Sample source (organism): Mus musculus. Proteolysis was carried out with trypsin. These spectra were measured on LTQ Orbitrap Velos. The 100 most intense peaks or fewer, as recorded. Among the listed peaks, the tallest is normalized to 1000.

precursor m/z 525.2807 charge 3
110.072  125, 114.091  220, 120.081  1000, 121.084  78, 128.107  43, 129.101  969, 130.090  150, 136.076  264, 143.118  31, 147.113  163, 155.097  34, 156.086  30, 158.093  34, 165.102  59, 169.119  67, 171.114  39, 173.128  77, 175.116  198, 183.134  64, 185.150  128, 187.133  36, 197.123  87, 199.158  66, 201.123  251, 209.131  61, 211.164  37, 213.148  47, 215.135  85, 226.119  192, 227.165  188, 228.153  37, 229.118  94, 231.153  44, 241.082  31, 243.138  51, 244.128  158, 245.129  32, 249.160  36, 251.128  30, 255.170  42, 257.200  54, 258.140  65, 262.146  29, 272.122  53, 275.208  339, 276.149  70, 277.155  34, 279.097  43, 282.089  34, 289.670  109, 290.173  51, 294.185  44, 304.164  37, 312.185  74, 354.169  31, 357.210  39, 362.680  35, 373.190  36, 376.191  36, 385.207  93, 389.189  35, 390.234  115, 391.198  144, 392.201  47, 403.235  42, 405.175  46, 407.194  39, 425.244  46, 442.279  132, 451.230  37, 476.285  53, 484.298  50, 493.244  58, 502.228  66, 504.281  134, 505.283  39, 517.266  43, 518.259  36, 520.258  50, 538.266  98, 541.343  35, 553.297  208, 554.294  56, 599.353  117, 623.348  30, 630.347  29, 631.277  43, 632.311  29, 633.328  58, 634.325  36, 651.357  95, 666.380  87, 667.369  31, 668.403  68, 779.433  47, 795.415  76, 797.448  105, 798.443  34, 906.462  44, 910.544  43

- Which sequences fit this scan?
  1. FKDIFQEIYDKK	0.99

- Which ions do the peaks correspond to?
  120.08 (F immonium), 129.10 (y(1)-18), 275.21 (y(2)), 136.08 (Y immonium), 553.30 (y(4)), 147.11 (y(1)), 244.13 (b(4)-17^2), 391.20 (b(3)), 504.28 (b(4)), 390.23 (y(3)), 666.38 (y(5)), 121.08 (F immonium 13C), 476.29 (a(4)), 392.20 (b(3) 13C), 405.18 (internal-FQE), 906.46 (y(7)-17), 407.19 (internal-YDK), 505.28 (b(4) 13C), 357.21 (internal-KDI), 518.26 (internal-IFQE), 373.19 (b(3)-18)

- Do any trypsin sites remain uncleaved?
  2 (after K2 and K11).